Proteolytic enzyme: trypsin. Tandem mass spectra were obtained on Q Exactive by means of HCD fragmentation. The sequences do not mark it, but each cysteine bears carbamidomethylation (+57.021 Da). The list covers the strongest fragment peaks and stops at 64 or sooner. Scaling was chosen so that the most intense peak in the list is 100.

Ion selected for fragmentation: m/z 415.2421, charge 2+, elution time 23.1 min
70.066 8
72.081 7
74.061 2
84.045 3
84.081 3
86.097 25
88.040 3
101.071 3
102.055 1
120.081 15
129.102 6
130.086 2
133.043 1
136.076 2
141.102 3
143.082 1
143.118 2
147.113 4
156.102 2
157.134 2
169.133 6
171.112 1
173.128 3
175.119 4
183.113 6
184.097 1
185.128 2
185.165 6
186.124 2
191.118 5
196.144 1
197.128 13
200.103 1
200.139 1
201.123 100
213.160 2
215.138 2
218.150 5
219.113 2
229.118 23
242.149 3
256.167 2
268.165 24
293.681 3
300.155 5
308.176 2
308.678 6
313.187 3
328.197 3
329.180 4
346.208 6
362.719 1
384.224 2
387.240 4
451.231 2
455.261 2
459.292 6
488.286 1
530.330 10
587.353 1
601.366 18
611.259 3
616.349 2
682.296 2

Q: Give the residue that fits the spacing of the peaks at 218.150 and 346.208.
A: A difference of 128.058 is observed; it matches glutamine (Q), residue mass 128.059.

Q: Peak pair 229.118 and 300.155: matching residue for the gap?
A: That is a gap of 71.037, so it matches alanine (A) (residue mass 71.037).

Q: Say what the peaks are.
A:
84.045 → immonium Q-NH3
84.081 → immonium K-NH3
86.097 → immonium L/I
88.040 → a1+
101.071 → immonium Q
129.102 → y1-H2O+
130.086 → y1-NH3+
143.082 → int. AA
147.113 → y1+
157.134 → int. LA-CO
185.128 → int. LA
200.103 → int. QA
200.139 → y2-H2O+
201.123 → a2+
218.150 → y2+
229.118 → b2+
242.149 → int. IQ
256.167 → int. LAA
300.155 → b3+
313.187 → int. AIQ
328.197 → y3-H2O+
329.180 → y3-NH3+
346.208 → y3+
384.224 → int. AAIQ
459.292 → y4+
530.330 → y5+
601.366 → y6+

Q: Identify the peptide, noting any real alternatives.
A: {"DLAAIQAK": 0.99}

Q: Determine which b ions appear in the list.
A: b2 and b3.

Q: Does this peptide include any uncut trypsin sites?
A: No missed sites.

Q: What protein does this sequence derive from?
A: Spectrin beta chain (PSYICH_LOCUS1264, A0A9P0CIG6), residues 1000 to 1007.

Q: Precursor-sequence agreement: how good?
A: The deviation from the calculated m/z of 415.2425 is -1.0 ppm.